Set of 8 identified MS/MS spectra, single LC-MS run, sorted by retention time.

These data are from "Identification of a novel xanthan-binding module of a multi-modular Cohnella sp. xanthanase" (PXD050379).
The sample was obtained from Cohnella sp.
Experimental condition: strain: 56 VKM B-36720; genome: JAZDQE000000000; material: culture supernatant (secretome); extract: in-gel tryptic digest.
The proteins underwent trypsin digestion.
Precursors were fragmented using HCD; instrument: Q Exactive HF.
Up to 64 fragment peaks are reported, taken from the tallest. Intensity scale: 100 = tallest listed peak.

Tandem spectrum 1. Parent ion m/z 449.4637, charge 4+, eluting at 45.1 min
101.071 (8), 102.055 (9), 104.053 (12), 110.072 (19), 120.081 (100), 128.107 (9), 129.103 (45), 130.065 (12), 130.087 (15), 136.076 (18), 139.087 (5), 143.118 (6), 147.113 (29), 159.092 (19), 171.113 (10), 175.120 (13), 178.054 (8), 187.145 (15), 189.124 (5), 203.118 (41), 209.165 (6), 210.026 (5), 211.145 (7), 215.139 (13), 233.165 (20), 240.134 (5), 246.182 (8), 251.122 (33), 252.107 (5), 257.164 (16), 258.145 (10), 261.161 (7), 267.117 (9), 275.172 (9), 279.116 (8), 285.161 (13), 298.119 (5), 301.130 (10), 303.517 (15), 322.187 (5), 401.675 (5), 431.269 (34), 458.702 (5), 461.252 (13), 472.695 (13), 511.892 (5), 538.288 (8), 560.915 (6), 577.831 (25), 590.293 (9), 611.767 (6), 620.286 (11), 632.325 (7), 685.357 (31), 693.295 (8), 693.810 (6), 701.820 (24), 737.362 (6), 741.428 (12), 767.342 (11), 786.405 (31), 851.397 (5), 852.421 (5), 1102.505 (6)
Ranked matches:
  LFMYHNHNFEWQK isolated at M+1 99%
Labelled peaks:
  101.071 imm. Q
  102.055 imm. E
  104.053 imm. M
  110.072 imm. H
  120.081 imm. F
  129.103 y1-H2O
  130.087 y1-NH3
  136.076 imm. Y
  147.113 y1
  159.092 imm. W
  233.165 a2
  251.122 internal FM-CO
  252.107 internal HN
  258.145 y2-NH3
  261.161 b2
  275.172 y2
  279.116 internal FM
  301.130 internal YH
  461.252 y3
  511.892 y11³⁺
  560.915 y12³⁺
  590.293 y4
  611.767 y9-NH3²⁺
  620.286 y9²⁺
  701.820 y10²⁺
  737.362 y5
  767.342 y11²⁺
  851.397 y6
  1102.505 y8

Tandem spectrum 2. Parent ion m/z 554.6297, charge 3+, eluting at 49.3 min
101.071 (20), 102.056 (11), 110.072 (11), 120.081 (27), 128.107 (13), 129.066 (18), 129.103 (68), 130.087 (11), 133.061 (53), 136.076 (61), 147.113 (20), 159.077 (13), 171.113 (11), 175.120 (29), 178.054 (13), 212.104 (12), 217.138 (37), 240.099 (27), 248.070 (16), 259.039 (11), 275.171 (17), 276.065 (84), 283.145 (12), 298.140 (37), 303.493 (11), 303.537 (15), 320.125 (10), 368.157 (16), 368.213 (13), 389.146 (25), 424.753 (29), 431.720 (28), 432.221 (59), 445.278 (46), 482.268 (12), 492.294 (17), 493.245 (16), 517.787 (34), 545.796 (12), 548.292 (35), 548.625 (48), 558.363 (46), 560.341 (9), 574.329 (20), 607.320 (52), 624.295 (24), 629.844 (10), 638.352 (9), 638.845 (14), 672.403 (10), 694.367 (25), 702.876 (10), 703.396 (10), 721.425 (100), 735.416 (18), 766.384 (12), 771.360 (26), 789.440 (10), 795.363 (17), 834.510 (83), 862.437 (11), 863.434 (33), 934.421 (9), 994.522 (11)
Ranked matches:
  QQQEIADLKDFVAR isolated at M+1 99%
Labelled peaks:
  101.071 a1
  102.056 imm. E
  120.081 imm. F
  175.120 y1
  240.099 b2-NH3
  368.157 b3-NH3
  368.213 y6²⁺
  424.753 y7²⁺
  482.268 y8²⁺
  492.294 y4
  517.787 y9²⁺
  548.292 precursor-H2O³⁺
  548.625 precursor-H2O³⁺+i
  574.329 y10²⁺
  607.320 y5
  629.844 y11-H2O²⁺
  638.845 y11²⁺
  694.367 y12-NH3²⁺
  702.876 y12²⁺
  735.416 y6
  795.363 b7-H2O

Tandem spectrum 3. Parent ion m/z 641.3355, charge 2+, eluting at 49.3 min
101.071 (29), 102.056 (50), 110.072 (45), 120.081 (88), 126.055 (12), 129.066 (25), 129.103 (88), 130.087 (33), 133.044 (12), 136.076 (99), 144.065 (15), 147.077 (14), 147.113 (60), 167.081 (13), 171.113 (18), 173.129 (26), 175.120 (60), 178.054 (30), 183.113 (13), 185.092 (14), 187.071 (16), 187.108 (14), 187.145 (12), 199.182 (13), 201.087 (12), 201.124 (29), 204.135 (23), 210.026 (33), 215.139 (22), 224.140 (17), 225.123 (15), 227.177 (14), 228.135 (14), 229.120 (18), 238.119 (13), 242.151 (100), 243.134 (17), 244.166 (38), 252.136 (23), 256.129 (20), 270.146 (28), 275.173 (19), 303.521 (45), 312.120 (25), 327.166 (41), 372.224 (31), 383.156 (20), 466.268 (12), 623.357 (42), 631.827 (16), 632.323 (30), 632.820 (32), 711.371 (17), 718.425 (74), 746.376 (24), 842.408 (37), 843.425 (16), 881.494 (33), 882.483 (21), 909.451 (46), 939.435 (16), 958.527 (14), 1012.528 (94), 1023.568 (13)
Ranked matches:
  (+42.01)-NIGIMAHIDAGK 85%
Labelled peaks:
  110.072 imm. H
  129.066 a1
  129.103 y1-H2O
  130.087 y1-NH3
  147.113 y1
  187.108 y2-NH3
  204.135 y2
  242.151 a2
  252.136 b2-H2O
  270.146 b2
  275.173 y3
  327.166 b3
  632.323 precursor-H2O²⁺
  632.820 precursor-NH3²⁺
  711.371 y7
  842.408 y8
  1012.528 y10

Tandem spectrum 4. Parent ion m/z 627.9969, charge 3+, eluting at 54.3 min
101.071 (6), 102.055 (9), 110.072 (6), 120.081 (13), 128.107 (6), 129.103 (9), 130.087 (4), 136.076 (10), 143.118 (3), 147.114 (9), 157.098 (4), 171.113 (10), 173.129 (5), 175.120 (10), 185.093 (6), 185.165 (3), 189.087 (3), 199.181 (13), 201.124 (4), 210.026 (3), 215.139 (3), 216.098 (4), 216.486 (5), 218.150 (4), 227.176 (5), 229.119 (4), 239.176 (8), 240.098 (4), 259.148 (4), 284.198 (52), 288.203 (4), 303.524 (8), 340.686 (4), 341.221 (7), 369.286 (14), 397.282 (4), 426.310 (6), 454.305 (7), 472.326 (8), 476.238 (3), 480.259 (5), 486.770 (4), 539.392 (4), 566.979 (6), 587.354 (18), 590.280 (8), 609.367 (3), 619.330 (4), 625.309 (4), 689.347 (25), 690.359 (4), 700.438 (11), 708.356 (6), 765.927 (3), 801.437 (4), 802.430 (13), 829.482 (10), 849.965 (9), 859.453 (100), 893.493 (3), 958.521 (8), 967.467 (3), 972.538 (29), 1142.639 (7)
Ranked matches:
  TSKDYLSQEEIDALLR isolated at M+1 99%
Labelled peaks:
  101.071 imm. Q
  102.055 imm. E
  136.076 imm. Y
  175.120 y1
  189.087 b2
  288.203 y2
  472.326 y4
  587.354 y5
  700.438 y6
  708.356 b6
  829.482 y7
  958.521 y8

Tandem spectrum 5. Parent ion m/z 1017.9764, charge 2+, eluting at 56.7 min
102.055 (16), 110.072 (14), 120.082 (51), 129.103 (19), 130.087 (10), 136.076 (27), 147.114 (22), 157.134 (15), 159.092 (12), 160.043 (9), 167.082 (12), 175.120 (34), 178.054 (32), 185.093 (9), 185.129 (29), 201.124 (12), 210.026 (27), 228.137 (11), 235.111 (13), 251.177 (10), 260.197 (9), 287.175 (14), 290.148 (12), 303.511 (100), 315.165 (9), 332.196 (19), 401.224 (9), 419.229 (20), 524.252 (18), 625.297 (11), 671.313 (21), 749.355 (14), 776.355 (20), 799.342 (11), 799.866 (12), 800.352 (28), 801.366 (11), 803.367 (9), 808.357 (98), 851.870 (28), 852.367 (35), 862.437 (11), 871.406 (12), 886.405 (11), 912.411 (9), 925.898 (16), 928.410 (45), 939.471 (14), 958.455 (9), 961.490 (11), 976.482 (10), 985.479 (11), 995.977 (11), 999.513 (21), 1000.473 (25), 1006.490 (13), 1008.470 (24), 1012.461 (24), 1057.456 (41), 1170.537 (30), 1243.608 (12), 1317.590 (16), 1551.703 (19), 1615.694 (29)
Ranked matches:
  LAFSPSNM(+15.99)LEGAEFSFDR isolated at M+1 99%
Labelled peaks:
  102.055 imm. E
  120.082 imm. F
  157.134 a2
  167.082 internal SP-H2O
  175.120 y1
  185.093 internal SP
  185.129 b2
  290.148 y2
  332.196 b3
  401.224 b4-H2O
  419.229 b4
  524.252 y4
  671.313 y5
  776.355 y14-CH4SO²⁺
  799.342 y14-H2O²⁺
  800.352 y6
  808.357 y14²⁺
  851.870 y15²⁺
  852.367 y15²⁺+i
  871.406 y7
  928.410 y8
  1008.470 precursor-H2O²⁺
  1057.456 y9
  1170.537 y10
  1317.590 y11
  1551.703 y14-CH4SO
  1615.694 y14

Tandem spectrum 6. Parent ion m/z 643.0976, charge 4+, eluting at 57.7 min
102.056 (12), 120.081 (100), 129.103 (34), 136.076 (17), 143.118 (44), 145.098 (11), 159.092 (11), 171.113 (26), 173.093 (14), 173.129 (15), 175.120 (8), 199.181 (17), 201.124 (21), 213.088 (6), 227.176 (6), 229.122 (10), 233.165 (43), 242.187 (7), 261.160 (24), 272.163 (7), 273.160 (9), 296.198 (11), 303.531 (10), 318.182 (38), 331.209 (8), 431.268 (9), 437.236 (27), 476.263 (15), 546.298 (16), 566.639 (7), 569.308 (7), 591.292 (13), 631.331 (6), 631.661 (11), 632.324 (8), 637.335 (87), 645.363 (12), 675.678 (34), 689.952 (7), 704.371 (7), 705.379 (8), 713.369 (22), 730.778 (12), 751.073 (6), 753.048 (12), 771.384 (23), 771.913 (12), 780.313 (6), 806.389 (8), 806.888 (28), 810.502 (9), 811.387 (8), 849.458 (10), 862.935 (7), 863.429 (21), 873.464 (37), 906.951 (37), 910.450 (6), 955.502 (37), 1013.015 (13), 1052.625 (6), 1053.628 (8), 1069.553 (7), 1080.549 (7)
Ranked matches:
  GLFIIDPDGVLKYQVVNHNDVGR isolated at M+1 90%
Labelled peaks:
  120.081 imm. F
  136.076 imm. Y
  143.118 a2
  171.113 b2
  175.120 y1
  199.181 internal II-CO
  213.088 internal DP
  227.176 internal II
  233.165 internal LF-CO
  242.187 internal LK
  261.160 internal LF
  318.182 b3
  331.209 y3
  431.268 b4
  566.639 y15³⁺
  637.335 y17³⁺
  675.678 y18³⁺
  713.369 y19³⁺
  751.073 y20³⁺
  771.913 b14-NH3²⁺
  811.387 y7
  849.458 y15²⁺
  910.450 y8
  955.502 y17²⁺
  1013.015 y18²⁺
  1069.553 y19²⁺

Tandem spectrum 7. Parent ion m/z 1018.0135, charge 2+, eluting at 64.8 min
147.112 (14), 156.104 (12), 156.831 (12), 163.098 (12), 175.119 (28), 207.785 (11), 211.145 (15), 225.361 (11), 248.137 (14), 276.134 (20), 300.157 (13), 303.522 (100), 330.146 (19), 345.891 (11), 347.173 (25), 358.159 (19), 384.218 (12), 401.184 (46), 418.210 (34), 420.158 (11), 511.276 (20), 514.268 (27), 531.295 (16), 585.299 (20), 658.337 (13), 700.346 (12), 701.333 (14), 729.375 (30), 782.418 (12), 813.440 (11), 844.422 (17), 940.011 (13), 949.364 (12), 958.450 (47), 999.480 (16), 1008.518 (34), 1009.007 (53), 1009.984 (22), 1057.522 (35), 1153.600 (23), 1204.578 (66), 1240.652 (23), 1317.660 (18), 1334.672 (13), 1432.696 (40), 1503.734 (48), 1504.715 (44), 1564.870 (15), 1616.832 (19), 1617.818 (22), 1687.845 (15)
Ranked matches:
  QFAALADLFVNDAFGAAHR isolated at M+1 99%
Labelled peaks:
  175.119 y1
  248.137 a2
  276.134 b2
  300.157 internal LAD
  330.146 b3-NH3
  347.173 b3
  401.184 b4-NH3
  418.210 b4
  511.276 y5
  514.268 b5-NH3
  531.295 b5
  585.299 b6-NH3
  658.337 y6
  729.375 y7
  844.422 y8
  958.450 y9
  1008.518 precursor-H2O²⁺
  1009.007 precursor-NH3²⁺
  1057.522 y10
  1204.578 y11
  1317.660 y12
  1432.696 y13
  1503.734 y14
  1616.832 y15
  1687.845 y16

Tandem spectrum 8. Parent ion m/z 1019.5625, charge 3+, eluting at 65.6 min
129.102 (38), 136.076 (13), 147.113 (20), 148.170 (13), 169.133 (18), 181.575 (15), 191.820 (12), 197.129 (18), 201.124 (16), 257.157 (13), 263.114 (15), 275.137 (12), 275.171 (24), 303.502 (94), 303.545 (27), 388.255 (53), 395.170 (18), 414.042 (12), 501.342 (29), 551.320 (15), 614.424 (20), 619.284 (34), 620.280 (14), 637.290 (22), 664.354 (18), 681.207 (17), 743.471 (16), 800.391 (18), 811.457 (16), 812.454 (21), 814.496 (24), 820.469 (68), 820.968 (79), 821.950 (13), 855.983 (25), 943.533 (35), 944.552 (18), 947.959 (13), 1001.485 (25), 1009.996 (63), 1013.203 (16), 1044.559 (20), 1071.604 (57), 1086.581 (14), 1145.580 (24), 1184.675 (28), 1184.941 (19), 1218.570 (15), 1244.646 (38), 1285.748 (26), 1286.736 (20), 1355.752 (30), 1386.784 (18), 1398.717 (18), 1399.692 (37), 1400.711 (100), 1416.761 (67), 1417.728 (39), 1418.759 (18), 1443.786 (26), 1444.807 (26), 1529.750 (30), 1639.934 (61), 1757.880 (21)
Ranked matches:
  IKEVMTSENLVTAPVGTTLQEAELLLQK isolated at M+1 99%
Labelled peaks:
  129.102 y1-H2O
  147.113 y1
  169.133 internal PV-CO
  197.129 internal PV
  201.124 internal VT
  275.171 y2
  388.255 y3
  501.342 y4
  614.424 y5
  664.354 b12-H2O²⁺
  743.471 y6
  811.457 y15-H2O²⁺
  814.496 y7
  820.469 y15²⁺
  820.968 y15²⁺+i
  855.983 y16²⁺
  943.533 y8
  1013.203 precursor-H2O³⁺
  1071.604 y9
  1145.580 b10
  1184.675 y10
  1244.646 b11
  1285.748 y11
  1386.784 y12
  1398.717 b13-H2O
  1399.692 b13-NH3
  1416.761 b13
  1443.786 y13
  1639.934 y15